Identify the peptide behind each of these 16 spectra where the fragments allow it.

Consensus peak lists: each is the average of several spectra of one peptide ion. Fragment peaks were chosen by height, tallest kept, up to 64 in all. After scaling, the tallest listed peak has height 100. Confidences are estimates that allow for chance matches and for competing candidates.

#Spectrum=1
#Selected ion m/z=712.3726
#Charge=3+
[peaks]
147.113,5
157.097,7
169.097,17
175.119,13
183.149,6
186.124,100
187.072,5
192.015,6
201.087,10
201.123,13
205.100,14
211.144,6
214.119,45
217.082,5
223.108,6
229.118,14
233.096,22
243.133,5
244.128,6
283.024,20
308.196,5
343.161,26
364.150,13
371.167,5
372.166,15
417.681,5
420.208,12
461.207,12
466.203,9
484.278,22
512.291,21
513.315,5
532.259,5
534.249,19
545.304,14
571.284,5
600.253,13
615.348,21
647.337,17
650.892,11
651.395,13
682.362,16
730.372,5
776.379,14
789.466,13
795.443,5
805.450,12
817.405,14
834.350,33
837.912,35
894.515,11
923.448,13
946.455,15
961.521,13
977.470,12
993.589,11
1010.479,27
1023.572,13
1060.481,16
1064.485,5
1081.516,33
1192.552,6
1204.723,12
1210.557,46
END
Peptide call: YAHAGGYN[Deamidated]PPIVVIHGNQVK
Assignment confidence: highly likely
Modifications: deamidation on N8 | Monoisotopic mass: 2134.0960 Da | Cleavages seen: 8 of 19 | Order not fixed by the main ion series: Y1-H3, A4-N8, P9-I11, G16-V19
Assigned peaks: 147.113: y1 | 372.166: b3 | 545.304: y5 | 650.892: y12++ | 651.395: y12++ isotope | 682.362: y6 | 795.443: y7 | 894.515: y8 | 993.589: y9

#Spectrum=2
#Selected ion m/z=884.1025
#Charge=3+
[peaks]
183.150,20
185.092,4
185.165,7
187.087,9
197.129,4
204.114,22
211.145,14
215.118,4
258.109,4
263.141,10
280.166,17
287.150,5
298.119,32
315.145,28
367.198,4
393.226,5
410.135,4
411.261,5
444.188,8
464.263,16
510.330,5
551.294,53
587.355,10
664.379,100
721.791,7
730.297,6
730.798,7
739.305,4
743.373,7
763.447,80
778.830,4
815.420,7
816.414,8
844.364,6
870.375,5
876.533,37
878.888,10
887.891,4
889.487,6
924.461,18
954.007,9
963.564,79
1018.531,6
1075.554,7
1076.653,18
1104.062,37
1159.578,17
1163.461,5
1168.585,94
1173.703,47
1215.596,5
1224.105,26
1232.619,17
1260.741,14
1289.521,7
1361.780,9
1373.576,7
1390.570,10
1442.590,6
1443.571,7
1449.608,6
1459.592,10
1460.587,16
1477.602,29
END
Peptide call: WQEGNEEREMTSPLSLVISAFAR
Assignment confidence: almost certain
Modifications: none | Monoisotopic mass: 2649.2857 Da | Cleavages seen: 18 of 22 | Order not fixed by the main ion series: R8-M10, F21-R23
Assigned peaks: 183.150: int PL-CO | 185.092: int SP | 211.145: int PL | 258.109: int QE | 287.150: a2 | 298.119: b2-NH3 | 315.145: b2 | 393.226: y3 | 411.261: int PLSL | 444.188: b3 | 464.263: y4 | 510.330: int PLSLV | 551.294: y5 | 587.355: y11++ | 664.379: y6 | 730.297: b12-H2O++ | 730.798: b12-NH3++ | 739.305: b12++ | 763.447: y7 | 778.830: b13-H2O++ | 876.533: y8 | 878.888: b15-H2O++ | 887.891: b15++ | 889.487: y16++ | 954.007: y17++ | 963.564: y9 | 1018.531: y18++ | 1075.554: y19++ | 1076.653: y10 | 1104.062: y20++ | 1159.578: y21-H2O++ | 1168.585: y21++ | 1173.703: y11 | 1224.105: y22-NH3++ | 1232.619: y22++ | 1260.741: y12 | 1289.521: b10 | 1361.780: y13 | 1390.570: b11 | 1449.608: a12 | 1459.592: b12-H2O | 1460.587: b12-NH3 | 1477.602: b12

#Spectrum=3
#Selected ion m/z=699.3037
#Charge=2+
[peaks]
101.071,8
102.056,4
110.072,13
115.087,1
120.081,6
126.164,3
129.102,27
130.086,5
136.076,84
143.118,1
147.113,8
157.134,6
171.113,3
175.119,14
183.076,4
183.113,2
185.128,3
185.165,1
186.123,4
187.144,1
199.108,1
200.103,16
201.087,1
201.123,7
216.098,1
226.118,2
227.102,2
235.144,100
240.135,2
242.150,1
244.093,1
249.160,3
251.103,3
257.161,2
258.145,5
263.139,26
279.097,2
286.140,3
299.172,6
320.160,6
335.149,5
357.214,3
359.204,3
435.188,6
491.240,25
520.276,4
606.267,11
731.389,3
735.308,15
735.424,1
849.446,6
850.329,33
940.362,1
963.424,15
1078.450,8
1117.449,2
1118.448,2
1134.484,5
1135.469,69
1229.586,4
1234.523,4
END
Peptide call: YVGN[Deamidated]IDEDGVC[Carbamidomethyl]R
Assignment confidence: almost certain
Modifications: deamidation on N4 and carbamidomethylation on C11 | Monoisotopic mass: 1396.5929 Da | Cleavages seen: 9 of 11 | Order not fixed by the main ion series: Y1-V2, G9-V10
Assigned peaks: 102.056: imm. E | 136.076: imm. Y | 175.119: y1 | 235.144: a2 | 263.139: b2 | 286.140: int GN[Deamidated]I | 320.160: b3 | 335.149: y2 | 435.188: b4 | 491.240: y4 | 606.267: y5 | 735.308: y6 | 850.329: y7 | 963.424: y8 | 1078.450: y9 | 1117.449: y10-H2O | 1118.448: y10-NH3 | 1135.469: y10

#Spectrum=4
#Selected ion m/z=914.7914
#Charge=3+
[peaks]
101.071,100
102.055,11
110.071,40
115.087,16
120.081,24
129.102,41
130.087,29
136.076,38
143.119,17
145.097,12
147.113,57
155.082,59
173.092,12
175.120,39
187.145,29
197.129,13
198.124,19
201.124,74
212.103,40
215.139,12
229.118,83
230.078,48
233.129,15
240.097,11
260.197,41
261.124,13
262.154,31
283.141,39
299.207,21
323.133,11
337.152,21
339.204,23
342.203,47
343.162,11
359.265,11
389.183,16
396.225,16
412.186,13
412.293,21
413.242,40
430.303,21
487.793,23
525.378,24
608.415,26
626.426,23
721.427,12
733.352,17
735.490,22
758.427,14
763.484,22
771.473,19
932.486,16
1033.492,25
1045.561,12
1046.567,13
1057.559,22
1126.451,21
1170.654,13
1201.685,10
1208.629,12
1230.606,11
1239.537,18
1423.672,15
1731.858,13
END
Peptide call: ATQPQLGISDPYQLTEEQYQAVLK, carrying a sodium ion in place of a proton (+21.982 Da) at an undetermined site
Assignment confidence: highly likely
Assigned peaks: 101.071: imm. Q | 102.055: imm. E | 129.102: y1-H2O | 130.087: y1-NH3 | 136.076: imm. Y | 145.097: a2 | 147.113: y1 | 155.082: b2-H2O | 173.092: b2 | 260.197: y2 | 283.141: b3-H2O | 339.204: int PQL | 359.265: y3 | 389.183: int PYQ | 396.225: int PQLG | 412.293: y4-H2O | 430.303: y4 | 721.427: y6 | 1230.606: y10 | 1731.858: y14

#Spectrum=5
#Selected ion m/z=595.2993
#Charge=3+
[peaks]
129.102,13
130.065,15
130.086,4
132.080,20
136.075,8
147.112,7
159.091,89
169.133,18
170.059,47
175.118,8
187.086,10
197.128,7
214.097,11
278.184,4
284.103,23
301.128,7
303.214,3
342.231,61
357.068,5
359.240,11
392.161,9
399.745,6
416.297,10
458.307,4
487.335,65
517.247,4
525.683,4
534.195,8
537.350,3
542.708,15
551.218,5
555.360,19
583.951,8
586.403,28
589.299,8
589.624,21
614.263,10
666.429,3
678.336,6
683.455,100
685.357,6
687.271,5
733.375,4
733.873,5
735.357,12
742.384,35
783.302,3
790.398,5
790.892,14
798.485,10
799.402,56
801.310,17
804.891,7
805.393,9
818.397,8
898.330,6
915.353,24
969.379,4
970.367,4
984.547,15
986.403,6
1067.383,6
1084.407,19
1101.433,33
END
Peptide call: WNNNRN[Deamidated]GEDPVAIRK
Assignment confidence: highly likely
Runners-up: WNNN[Deamidated]RNGEDPVAIRK [less likely]
The site of the modification is ambiguous.
Modifications: deamidation on N6 | Monoisotopic mass: 1782.8761 Da | Cleavages seen: 11 of 14 | Order not fixed by the main ion series: N4-N6, G7-E8
Assigned peaks (first sequence): 129.102: y1-H2O | 130.086: y1-NH3 | 147.112: y1 | 159.091: imm. W | 169.133: int PV-CO | 197.128: int PV | 284.103: b2-NH3 | 301.128: b2 | 303.214: y2 | 342.231: y6++ | 392.161: b6-NH3++ | 399.745: y7++ | 416.297: y3 | 487.335: y4 | 537.350: int PVAIR | 542.708: b9-NH3++ | 551.218: b9++ | 586.403: y5 | 589.299: p-H2O+++ | 589.624: p-NH3+++ | 666.429: y6-NH3 | 683.455: y6 | 685.357: y12++ | 733.375: y13-H2O++ | 733.873: y13-NH3++ | 742.384: y13++ | 790.398: y14-H2O++ | 790.892: y14-NH3++ | 798.485: y7 | 799.402: y14++ | 969.379: b8-NH3 | 970.367: b8-NH3 isotope | 984.547: y9 | 986.403: b8 | 1084.407: b9-NH3 | 1101.433: b9

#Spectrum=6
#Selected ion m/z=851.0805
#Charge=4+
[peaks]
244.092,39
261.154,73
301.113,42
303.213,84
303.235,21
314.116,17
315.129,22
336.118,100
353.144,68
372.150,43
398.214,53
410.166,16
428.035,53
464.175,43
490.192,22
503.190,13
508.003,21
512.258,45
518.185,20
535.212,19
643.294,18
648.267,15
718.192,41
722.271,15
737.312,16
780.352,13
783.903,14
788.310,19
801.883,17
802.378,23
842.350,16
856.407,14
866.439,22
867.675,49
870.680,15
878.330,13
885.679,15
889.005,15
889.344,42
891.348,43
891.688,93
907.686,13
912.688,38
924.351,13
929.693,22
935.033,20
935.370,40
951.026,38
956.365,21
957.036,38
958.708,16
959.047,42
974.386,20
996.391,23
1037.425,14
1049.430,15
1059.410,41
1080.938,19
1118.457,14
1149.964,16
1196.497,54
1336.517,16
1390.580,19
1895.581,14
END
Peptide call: YGDQAMAGMDHSQM[Oxidation]M[Oxidation]GHMGHGNMNHMNHGGK
Assignment confidence: less likely
Runners-up: YGDQAMAGMDHSQM[Oxidation]MGHM[Oxidation]GHGNMNHMNHGGK [less likely]; YGDQAMAGM[Oxidation]DHSQM[Oxidation]MGHMGHGNMNHMNHGGK [less likely]; YGDQAMAGMDHSQMM[Oxidation]GHM[Oxidation]GHGNMNHMNHGGK [less likely]
The site of the modification is ambiguous.
Assigned peaks (first sequence): 261.154: y3 | 301.113: int GDQ | 315.129: int DQA | 336.118: b3 | 372.150: int GDQA | 398.214: y4 | 464.175: b4 | 512.258: y5 | 518.185: b5-NH3 | 535.212: b5 | 643.294: y6 | 780.352: y7 | 889.005: y24+++ | 889.344: y24+++ isotope | 912.688: y25+++ | 956.365: y26+++ | 1196.497: y11 | 1390.580: y13

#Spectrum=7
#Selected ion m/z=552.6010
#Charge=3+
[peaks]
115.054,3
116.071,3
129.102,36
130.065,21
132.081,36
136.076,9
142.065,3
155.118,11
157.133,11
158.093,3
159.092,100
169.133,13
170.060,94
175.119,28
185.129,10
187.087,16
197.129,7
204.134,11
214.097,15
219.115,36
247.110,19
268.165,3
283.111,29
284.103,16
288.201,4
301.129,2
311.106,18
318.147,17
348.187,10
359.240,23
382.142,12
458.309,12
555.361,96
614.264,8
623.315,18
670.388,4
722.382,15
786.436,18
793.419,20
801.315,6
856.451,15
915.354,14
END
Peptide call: WNNNRN[Deamidated]GEDPVAIR
Assignment confidence: highly likely
Runners-up: WNNN[Deamidated]RNGEDPVAIR [less likely]
The site of the modification is ambiguous.
Modifications: deamidation on N6 | Monoisotopic mass: 1654.7812 Da | Cleavages seen: 8 of 13 | Order not fixed by the main ion series: W1-N2, N3-N6, G7-E8
Assigned peaks (first sequence): 158.093: y1-NH3 | 159.092: imm. W | 175.119: y1 | 268.165: int PVA | 284.103: b2-NH3 | 288.201: y2 | 301.129: b2 | 359.240: y3 | 458.309: y4 | 555.361: y5 | 670.388: y6 | 856.451: y8

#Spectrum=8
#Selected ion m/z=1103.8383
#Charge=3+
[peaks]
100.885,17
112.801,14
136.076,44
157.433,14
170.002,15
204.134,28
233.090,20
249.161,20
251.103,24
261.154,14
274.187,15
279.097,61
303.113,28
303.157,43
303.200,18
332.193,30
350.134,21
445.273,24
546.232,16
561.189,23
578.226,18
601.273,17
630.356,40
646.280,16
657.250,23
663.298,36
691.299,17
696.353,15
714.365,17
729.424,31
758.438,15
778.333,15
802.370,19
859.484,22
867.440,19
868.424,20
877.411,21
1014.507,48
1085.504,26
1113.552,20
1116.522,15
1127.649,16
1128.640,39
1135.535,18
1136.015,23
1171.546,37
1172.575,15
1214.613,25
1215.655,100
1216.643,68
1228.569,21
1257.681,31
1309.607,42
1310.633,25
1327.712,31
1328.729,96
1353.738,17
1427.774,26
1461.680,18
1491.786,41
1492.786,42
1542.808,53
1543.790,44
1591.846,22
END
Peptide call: YDAN[Deamidated]NIYLATTYSETQN[Deamidated]MTVFGNNHIANK
Assignment confidence: about even
Runners-up: YDANN[Deamidated]IYLATTYSETQN[Deamidated]MTVFGNNHIANK [about even]
The site of the modification is ambiguous.
Assigned peaks (first sequence): 136.076: imm. Y | 251.103: a2 | 261.154: y2 | 279.097: b2 | 332.193: y3 | 350.134: b3 | 445.273: y4 | 561.189: b5-H2O | 867.440: y8 | 1014.507: y9 | 1085.504: y19++ | 1113.552: y10 | 1136.015: y20++ | 1171.546: y21++ | 1214.613: y11 | 1309.607: y23++

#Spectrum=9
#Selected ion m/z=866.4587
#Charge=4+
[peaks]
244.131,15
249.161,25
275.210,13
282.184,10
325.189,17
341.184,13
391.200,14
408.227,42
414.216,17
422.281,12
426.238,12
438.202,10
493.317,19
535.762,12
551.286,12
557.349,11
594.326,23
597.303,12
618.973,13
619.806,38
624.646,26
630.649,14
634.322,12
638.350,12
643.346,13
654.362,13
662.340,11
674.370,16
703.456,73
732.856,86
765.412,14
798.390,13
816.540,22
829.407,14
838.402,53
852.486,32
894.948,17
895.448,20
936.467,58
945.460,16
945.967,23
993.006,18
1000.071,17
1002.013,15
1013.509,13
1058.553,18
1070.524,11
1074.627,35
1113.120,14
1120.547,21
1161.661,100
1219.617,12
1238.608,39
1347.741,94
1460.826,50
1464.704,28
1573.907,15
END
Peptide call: YLHTLHTM[Oxidation]GPAPEPNLTILWSEELPIAFKK
Assignment confidence: almost certain
Modifications: oxidation on M8 | Monoisotopic mass: 3461.8057 Da | Cleavages seen: 17 of 29 | Order not fixed by the main ion series: Y1-H3, T4-H6, T7-G9, P10-A11, P12-E13, P14-N15, P25-I26
Assigned peaks: 249.161: a2 | 275.210: y2 | 282.184: int PIA | 325.189: int PNL | 414.216: b3 | 422.281: y3 | 426.238: int PNLT | 438.202: int PEPN | 493.317: y4 | 535.762: b9++ | 551.286: int PEPNL | 557.349: int PIAFK | 619.806: b11++ | 630.649: b17+++ | 674.370: y11++ | 703.456: y6 | 732.856: b13++ | 765.412: b6 | 816.540: y7 | 829.407: b15-H2O++ | 838.402: b15++ | 894.948: b16++ | 895.448: b16++ isotope | 936.467: b17-H2O++ | 993.006: b18-H2O++ | 1000.071: y17++ | 1002.013: b18++ | 1058.553: b19++ | 1070.524: b9 | 1074.627: y9 | 1113.120: y19++ | 1161.661: y10 | 1238.608: b11 | 1347.741: y11 | 1460.826: y12 | 1464.704: b13 | 1573.907: y13

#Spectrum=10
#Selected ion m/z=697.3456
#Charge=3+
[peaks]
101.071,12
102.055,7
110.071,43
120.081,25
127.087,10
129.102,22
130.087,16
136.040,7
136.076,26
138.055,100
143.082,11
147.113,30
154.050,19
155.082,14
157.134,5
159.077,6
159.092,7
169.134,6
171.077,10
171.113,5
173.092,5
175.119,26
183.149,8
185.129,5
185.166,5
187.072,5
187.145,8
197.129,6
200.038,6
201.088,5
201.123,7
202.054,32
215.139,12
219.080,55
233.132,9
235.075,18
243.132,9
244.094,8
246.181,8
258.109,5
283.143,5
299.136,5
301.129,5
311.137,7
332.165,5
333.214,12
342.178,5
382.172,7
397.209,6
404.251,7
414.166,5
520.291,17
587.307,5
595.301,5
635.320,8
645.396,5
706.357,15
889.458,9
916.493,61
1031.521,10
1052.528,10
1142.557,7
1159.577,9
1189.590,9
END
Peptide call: AM[Oxidation]IEAGAAAVHF[Oxidation]EDQLASVK
Assignment confidence: almost certain
Modifications: oxidation on M2 and oxidation on F12 | Monoisotopic mass: 2089.0150 Da | Cleavages seen: 10 of 19 | Order not fixed by the main ion series: A1-M2, E4-V10, E13-D14, Q15-L16
Assigned peaks: 101.071: imm. Q | 102.055: imm. E | 110.071: imm. H | 120.081: imm. F | 129.102: y1-H2O | 130.087: y1-NH3 | 147.113: y1 | 155.082: b2-CH4SO | 219.080: b2 | 246.181: y2 | 258.109: int EAG | 332.165: b3 | 333.214: y3 | 397.209: b4-CH4SO | 404.251: y4 | 595.301: y10++ | 645.396: y6 | 889.458: y8 | 1052.528: y9 | 1189.590: y10

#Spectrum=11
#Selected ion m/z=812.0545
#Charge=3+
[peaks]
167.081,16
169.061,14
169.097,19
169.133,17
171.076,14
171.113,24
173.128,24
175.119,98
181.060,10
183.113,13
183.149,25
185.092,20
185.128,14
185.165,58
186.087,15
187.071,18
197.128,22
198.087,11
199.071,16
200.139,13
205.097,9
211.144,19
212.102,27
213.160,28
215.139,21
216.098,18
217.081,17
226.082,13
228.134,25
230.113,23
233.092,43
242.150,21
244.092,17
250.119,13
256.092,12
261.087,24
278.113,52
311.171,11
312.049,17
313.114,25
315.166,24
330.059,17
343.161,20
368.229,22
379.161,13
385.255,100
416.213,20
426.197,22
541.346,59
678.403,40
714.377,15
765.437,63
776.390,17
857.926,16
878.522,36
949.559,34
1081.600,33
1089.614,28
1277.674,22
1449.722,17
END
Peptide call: YNTN[Deamidated]GGIVTGDGM[Oxidation]GMALSHGVPLR
Assignment confidence: about even
Runners-up: YNTN[Deamidated]GGIVTGDGMGM[Oxidation]ALSHGVPLR [about even]
The site of the modification is ambiguous.
Assigned peaks (first sequence): 175.119: y1 | 228.134: int GGI | 250.119: a2 | 261.087: b2-NH3 | 278.113: b2 | 343.161: int N[Deamidated]GGI | 368.229: y3-NH3 | 379.161: b3 | 385.255: y3 | 541.346: y5 | 678.403: y6 | 765.437: y7 | 878.522: y8 | 949.559: y9 | 1277.674: y13-CH4SO | 1449.722: y15-CH4SO

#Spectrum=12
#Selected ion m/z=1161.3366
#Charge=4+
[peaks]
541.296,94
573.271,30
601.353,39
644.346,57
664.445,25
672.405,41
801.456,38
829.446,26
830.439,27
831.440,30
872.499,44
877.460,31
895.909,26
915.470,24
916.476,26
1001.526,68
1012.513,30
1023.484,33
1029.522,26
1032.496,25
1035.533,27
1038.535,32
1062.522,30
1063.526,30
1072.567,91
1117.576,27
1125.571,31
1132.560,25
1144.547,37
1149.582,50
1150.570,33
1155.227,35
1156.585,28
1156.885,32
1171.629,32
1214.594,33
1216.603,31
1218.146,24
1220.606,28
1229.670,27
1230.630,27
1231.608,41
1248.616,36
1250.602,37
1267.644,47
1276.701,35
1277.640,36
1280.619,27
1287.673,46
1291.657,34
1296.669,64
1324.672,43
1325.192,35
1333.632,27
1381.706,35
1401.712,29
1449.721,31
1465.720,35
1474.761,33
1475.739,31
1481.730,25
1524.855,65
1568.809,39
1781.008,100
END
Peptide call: WQSGLNGGLVVANPIPEQFAMPEHTIN[Deamidated]AAIDQAVAEAEAQGVIGK
Assignment confidence: about even
Runners-up: WQSGLNGGLVVAN[Deamidated]PIPEQFAMPEHTINAAIDQAVAEAEAQGVIGK [less likely]; WQSGLN[Deamidated]GGLVVANPIPEQFAMPEHTINAAIDQAVAEAEAQGVIGK [less likely]; WQSGLNGGLVVANPIPEQ[Deamidated]FAMPEHTINAAIDQAVAEAEAQGVIGK [less likely]
The site of the modification is ambiguous.
Assigned peaks (first sequence): 573.271: int PEQFA | 601.353: y6 | 672.405: y7 | 801.456: y8 | 872.499: y9 | 1001.526: y10 | 1012.513: b10 | 1035.533: y21++ | 1072.567: y11 | 1171.629: y12 | 1296.669: b13 | 1568.809: y30++

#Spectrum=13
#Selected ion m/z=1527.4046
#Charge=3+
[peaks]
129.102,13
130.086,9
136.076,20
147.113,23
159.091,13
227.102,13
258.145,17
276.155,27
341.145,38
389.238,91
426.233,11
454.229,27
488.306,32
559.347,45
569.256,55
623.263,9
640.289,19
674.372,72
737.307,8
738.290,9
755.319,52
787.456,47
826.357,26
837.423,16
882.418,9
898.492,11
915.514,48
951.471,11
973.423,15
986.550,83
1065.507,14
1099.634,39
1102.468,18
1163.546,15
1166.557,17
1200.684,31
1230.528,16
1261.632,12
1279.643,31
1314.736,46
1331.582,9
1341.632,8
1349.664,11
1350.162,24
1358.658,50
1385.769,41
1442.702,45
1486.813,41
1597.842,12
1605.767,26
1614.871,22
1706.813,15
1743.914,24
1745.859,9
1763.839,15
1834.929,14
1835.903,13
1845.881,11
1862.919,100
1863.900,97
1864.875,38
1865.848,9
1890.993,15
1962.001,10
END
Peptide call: WSDVVIHNNTLYYTGVPEN[Deamidated]LDADAFEQ[Deamidated]TANTLAQIDAVLEK
Assignment confidence: almost certain
Modifications: deamidation on N19 and deamidation on Q27 | Monoisotopic mass: 4579.1918 Da | Cleavages seen: 24 of 40 | Order not fixed by the main ion series: W1-H7, P17-Q27
Assigned peaks: 129.102: y1-H2O | 130.086: y1-NH3 | 136.076: imm. Y | 147.113: y1 | 159.091: imm. W | 227.102: int PE | 258.145: y2-H2O | 276.155: y2 | 389.238: y3 | 488.306: y4 | 559.347: y5 | 674.372: y6 | 787.456: y7 | 837.423: b7 | 882.418: b15++ | 898.492: y8-NH3 | 915.514: y8 | 951.471: b8 | 986.550: y9 | 1065.507: b9 | 1099.634: y10 | 1166.557: b10 | 1200.684: y11 | 1261.632: b11-H2O | 1279.643: b11 | 1314.736: y12 | 1385.769: y13 | 1442.702: b12 | 1486.813: y14 | 1597.842: y15-H2O | 1605.767: b13 | 1706.813: b14 | 1763.839: b15 | 1834.929: a16 | 1835.903: a16 isotope | 1845.881: b16-NH3 | 1862.919: b16 | 1863.900: b16 isotope | 1864.875: b16 2nd isotope | 1865.848: b16 3rd isotope

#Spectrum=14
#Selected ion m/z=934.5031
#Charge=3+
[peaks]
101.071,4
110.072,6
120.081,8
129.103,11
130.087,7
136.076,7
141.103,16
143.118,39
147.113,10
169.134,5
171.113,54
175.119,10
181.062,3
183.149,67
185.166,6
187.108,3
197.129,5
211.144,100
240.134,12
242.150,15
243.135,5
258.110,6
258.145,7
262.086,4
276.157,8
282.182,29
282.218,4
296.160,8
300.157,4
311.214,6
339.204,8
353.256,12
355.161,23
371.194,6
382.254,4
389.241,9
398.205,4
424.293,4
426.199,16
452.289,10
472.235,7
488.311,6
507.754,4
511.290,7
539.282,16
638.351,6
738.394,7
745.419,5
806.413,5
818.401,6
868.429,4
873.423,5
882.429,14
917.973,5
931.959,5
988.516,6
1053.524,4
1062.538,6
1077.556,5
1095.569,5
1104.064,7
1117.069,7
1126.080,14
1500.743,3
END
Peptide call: AVAPLVPAADALVLDSTTLSIEQVIEK plus a potassium ion in place of a proton (+37.956 Da), site not determined
Assignment confidence: highly likely
Assigned peaks: 101.071: imm. Q | 129.103: y1-H2O | 130.087: y1-NH3 | 143.118: a2 | 147.113: y1 | 171.113: b2 | 240.134: int PAA | 242.150: b3 | 258.145: y2-H2O | 276.157: y2 | 282.182: int APL | 311.214: a4 | 339.204: b4 | 371.194: int IEQ | 389.241: y3 | 424.293: a5 | 452.289: b5 | 488.311: y4 | 745.419: y6 | 1077.556: y20++ | 1117.069: y21-H2O++ | 1126.080: y21++

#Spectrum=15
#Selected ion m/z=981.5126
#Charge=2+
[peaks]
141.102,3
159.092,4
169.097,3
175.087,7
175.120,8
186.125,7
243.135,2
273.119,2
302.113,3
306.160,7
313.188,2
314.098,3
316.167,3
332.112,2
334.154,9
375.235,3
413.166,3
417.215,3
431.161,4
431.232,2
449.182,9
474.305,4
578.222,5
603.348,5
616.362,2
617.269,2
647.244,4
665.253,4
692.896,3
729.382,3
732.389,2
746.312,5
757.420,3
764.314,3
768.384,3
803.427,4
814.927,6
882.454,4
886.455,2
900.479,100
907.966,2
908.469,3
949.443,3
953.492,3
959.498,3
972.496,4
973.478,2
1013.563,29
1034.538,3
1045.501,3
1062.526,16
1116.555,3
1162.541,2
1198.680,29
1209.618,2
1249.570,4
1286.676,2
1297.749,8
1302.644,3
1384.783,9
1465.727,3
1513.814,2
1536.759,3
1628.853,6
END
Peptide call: VVNIASYQ[Deamidated]VSPN[Deamidated]DVVSIR
Assignment confidence: almost certain
Modifications: deamidation on Q8 and deamidation on N12 | Monoisotopic mass: 1961.0106 Da | Cleavages seen: 9 of 17 | Order not fixed by the main ion series: S6-S10, N12-V14, S16-I17
Assigned peaks: 175.120: y1 | 313.188: b3 | 375.235: y3 | 474.305: y4 | 803.427: y7 | 882.454: y16++ | 900.479: y8 | 1465.727: y13 | 1536.759: y14

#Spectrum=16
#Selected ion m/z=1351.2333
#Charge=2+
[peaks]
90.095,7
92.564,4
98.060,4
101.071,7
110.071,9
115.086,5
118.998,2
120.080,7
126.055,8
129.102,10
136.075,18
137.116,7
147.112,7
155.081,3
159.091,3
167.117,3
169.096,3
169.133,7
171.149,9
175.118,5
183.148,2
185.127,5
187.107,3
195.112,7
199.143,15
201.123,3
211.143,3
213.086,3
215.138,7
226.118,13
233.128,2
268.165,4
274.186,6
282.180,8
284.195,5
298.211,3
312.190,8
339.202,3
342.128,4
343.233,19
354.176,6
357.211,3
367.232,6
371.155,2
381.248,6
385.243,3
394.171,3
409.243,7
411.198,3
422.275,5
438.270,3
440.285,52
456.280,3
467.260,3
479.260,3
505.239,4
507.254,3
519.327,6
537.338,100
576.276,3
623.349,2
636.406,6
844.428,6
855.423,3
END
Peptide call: VVVSLGPQGALGVDSENCIQVVPPPVK
Assignment confidence: highly likely
Modifications: none | Monoisotopic mass: 2700.4520 Da | Cleavages seen: 8 of 26 | Order not fixed by the main ion series: L5-V21, P25-V26
Assigned peaks: 101.071: imm. Q | 129.102: y1-H2O | 147.112: y1 | 155.081: int GP | 167.117: int PP-CO | 169.096: int VS-H2O | 171.149: a2 | 185.127: int AL | 187.107: int VS | 195.112: int PP | 199.143: b2 | 201.123: int SL | 226.118: int PQ | 268.165: int LGP | 298.211: b3 | 343.233: y3 | 354.176: int PQGA | 357.211: int VSLG | 367.232: b4-H2O | 385.243: b4 | 422.275: y4-H2O | 440.285: y4 | 467.260: int PQGAL | 537.338: y5 | 636.406: y6

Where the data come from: The sample material stems from Escherichia coli. Ion dissociation was performed by HCD.